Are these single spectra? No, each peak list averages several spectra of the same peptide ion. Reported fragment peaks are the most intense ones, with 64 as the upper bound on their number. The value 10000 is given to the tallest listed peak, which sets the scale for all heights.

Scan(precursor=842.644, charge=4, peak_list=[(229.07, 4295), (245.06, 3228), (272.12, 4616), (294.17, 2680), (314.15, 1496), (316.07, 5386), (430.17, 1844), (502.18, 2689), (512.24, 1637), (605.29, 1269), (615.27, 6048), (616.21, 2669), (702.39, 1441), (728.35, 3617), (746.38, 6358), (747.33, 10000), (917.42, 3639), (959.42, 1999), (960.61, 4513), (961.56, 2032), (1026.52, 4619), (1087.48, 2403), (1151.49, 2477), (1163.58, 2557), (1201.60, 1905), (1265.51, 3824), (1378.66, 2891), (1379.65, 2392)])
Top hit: EKM(ox)DIIDLEDETIDAEILNSM(ox)AVSNDHFK 0.90
Elemental formula: C142H227N35O55S2
Monoisotopic mass: 3366.5483 Da
Explained intensity: 57%
Order not fixed by the main ion series: E1-I6, D7-T12, I13-I17, S20-M21, A22-V23, S24-H27, F28-K29
Identified fragments: 747.33 = y6, 746.38 = b6, 615.27 = b5-H2O, 960.61 = y17++, 1265.51 = y11, 917.42 = y8, 728.35 = b6-H2O, 1378.66 = y12, 502.18 = b4-H2O, 294.17 = y2, 1151.49 = y10, 1379.65 = y12 isotope, 1201.60 = b10-NH3, 605.29 = a5

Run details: Species of origin: Zea mays. Precursor fragmentation: HCD. Expect fragment mass errors of up to 0.5 m/z.